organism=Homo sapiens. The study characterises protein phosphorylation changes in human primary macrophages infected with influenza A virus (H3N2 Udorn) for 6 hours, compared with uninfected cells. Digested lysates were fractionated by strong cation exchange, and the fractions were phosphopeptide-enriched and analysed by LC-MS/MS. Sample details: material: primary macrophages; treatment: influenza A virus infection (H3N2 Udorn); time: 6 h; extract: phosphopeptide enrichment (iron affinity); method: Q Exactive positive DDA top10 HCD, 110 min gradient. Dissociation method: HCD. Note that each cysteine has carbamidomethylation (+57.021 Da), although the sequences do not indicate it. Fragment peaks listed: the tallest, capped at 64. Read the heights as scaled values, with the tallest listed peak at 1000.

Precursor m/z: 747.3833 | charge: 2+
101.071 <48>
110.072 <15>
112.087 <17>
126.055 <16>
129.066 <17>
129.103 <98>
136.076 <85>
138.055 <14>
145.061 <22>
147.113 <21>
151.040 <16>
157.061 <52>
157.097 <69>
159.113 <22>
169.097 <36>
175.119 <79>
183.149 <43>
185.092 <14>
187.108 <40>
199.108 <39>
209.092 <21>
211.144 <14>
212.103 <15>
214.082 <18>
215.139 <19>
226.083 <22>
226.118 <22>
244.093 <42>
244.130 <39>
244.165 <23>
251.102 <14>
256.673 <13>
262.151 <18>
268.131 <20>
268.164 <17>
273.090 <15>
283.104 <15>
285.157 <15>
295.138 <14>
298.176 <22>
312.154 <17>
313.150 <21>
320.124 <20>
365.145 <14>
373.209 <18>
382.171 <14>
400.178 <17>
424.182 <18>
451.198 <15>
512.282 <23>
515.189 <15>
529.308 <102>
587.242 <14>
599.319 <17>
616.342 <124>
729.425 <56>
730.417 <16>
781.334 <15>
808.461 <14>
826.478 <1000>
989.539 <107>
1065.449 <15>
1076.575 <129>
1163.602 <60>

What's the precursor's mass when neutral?
1492.752 Da, obtained as 2 × (m/z − 1.00728).

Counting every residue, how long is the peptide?
Peptide length = 15 residues.

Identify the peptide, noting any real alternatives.
VGSSSSYPISPAVSR (high)

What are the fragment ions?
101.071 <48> [n/a]
110.072 <15> [n/a]
112.087 <17> [Imm-R-NH3]
126.055 <16> [n/a]
129.066 <17> [n/a]
129.103 <98> [a2]
136.076 <85> [Imm-Y]
138.055 <14> [n/a]
145.061 <22> [GS internal]
147.113 <21> [n/a]
151.040 <16> [n/a]
157.061 <52> [n/a]
157.097 <69> [b2]
159.113 <22> [VS-CO internal]
169.097 <36> [PA internal]
175.119 <79> [y1]
183.149 <43> [PI-CO internal]
185.092 <14> [SP internal]
187.108 <40> [VS internal]
199.108 <39> [n/a]
209.092 <21> [n/a]
211.144 <14> [PI internal]
212.103 <15> [n/a]
214.082 <18> [n/a]
215.139 <19> [n/a]
226.083 <22> [n/a]
226.118 <22> [b3-H2O]
244.093 <42> [n/a]
244.130 <39> [b3]
244.165 <23> [n/a]
251.102 <14> [SY internal]
256.673 <13> [n/a]
262.151 <18> [y2]
268.131 <20> [n/a]
268.164 <17> [PAV internal]
273.090 <15> [n/a]
283.104 <15> [n/a]
285.157 <15> [n/a]
295.138 <14> [n/a]
298.176 <22> [PIS internal]
312.154 <17> [n/a]
313.150 <21> [b4-H2O]
320.124 <20> [n/a]
365.145 <14> [n/a]
373.209 <18> [n/a]
382.171 <14> [n/a]
400.178 <17> [b5-H2O]
424.182 <18> [n/a]
451.198 <15> [n/a]
512.282 <23> [y5-NH3]
515.189 <15> [n/a]
529.308 <102> [y5]
587.242 <14> [n/a]
599.319 <17> [y6-NH3]
616.342 <124> [y6]
729.425 <56> [y7]
730.417 <16> [n/a]
781.334 <15> [n/a]
808.461 <14> [y8-H2O]
826.478 <1000> [y8]
989.539 <107> [y9]
1065.449 <15> [n/a]
1076.575 <129> [y10]
1163.602 <60> [y11]

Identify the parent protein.
Plectin (PLEC, Q15149), residues 4387 to 4401.